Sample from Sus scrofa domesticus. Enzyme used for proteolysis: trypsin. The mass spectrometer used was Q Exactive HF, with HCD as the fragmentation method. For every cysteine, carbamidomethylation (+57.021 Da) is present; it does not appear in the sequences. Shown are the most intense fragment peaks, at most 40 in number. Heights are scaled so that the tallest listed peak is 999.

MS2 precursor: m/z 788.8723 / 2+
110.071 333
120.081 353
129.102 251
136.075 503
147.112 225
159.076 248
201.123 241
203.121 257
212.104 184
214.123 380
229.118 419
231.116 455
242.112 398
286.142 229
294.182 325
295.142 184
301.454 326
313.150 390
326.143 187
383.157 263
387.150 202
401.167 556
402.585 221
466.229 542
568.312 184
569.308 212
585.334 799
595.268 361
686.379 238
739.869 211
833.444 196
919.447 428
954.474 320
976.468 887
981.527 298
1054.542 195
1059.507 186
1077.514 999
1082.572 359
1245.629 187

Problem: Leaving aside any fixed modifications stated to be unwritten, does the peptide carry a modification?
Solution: No, nothing to report.

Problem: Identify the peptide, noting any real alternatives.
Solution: GDLDVTGPNLEGDFK
ID confidence: very likely

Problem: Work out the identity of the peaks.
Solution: 1077.514 [y10] | 976.468 [y9] | 401.167 [b4] | 466.229 [y4] | 919.447 [y8] | 595.268 [y5] | 120.081 [F immonium] | 294.182 [y2] | 383.157 [b4-H2O] | 129.102 [y1-H2O] | 286.142 [b3] | 147.112 [y1] | 1059.507 [y10-H2O]